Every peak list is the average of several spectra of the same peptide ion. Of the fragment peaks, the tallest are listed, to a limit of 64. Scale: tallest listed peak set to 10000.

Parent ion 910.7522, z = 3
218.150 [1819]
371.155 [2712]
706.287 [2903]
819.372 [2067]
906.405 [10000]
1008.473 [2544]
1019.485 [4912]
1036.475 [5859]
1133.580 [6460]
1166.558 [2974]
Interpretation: GRLVMSC[Carbamidomethyl]MTPASDGTFISIDDEEAK
Probability: 90%
Modified residues: carbamidomethylation on C7
Monoisotopic mass: 2729.2347 Da
Share of listed intensity explained: 85%
Bonds covered: 7 of 24
Stretches of unproven order: G1-T9, P10-T15, D20-E23, A24-K25
Interpreted peaks: y2 at 218.150, internal PASD at 371.155, y6 at 706.287, y7 at 819.372, y8 at 906.405, a9 at 1008.473, y9 at 1019.485, b9 at 1036.475, y10 at 1166.558

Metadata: Sample: Escherichia coli. Fragmentation = HCD.